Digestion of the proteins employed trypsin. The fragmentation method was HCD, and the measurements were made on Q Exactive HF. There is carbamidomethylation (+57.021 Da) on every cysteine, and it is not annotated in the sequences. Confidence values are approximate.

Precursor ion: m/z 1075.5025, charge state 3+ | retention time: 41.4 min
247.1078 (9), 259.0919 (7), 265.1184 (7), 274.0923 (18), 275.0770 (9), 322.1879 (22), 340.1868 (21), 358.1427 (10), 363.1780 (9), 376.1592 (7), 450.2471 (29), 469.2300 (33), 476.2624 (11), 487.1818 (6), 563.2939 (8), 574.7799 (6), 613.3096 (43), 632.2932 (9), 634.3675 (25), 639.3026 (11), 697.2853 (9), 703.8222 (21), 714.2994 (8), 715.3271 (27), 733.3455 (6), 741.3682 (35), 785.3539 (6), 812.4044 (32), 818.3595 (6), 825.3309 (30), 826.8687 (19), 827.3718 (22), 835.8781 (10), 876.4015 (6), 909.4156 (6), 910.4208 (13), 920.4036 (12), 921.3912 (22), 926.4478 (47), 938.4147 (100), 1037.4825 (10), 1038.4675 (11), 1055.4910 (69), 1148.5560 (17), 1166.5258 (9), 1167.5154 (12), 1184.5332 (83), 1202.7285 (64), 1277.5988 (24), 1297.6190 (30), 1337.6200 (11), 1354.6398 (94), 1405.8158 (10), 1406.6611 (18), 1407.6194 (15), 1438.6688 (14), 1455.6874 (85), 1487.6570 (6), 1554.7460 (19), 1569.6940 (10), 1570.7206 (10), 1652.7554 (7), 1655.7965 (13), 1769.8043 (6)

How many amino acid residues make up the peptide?
27 amino acid residues.

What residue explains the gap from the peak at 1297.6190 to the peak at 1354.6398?
The gap comes to 57.0208. The residue that fits is glycine (G), residue mass 57.0215.

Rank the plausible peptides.
CNTSPHQIPLEEYTVTGLEENAQYQFR
Probability: 0.99
Could also be: none found

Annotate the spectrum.
247.11 internal YT-H2O; 259.09 internal EE; 265.12 internal YT; 322.19 y2; 340.19 internal PLE; 363.18 internal PHQ; 450.25 y3; 469.23 internal PLEE; 476.26 internal PHQI; 574.78 b10++; 613.31 y4; 632.29 internal PLEEY; 639.30 b11++; 703.82 b12++; 733.35 internal PLEEYT; 741.37 y5; 785.35 b13++; 812.40 y6; 825.33 b7; 826.87 b14-H2O++; 827.37 b14-NH3++; 835.88 b14++; 876.40 b15-H2O++; 909.42 y7-NH3; 910.42 a8; 920.40 b8-H2O; 921.39 b8-NH3; 926.45 y7; 938.41 b8; 1037.48 y8-H2O; 1038.47 y8-NH3; 1055.49 y8; 1148.56 b10; 1166.53 y9-H2O; 1167.52 y9-NH3; 1184.53 y9; 1277.60 b11; 1297.62 y10; 1337.62 y11-NH3; 1354.64 y11; 1438.67 y12-NH3; 1455.69 y12; 1554.75 y13; 1569.69 b13; 1655.80 y14; 1769.80 b15

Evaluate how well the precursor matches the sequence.
The m/z calculates to 1075.5033, so the error is -0.7 ppm.

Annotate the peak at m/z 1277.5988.
m/z: 1277.5988 | Ion: b11 | Description: the first 11 residues (CNTSPHQIPLE), charge 1+

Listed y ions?
y2, y3, y4, y5, y6, y7, y8, y9, y10, y11, y12, y13 and y14.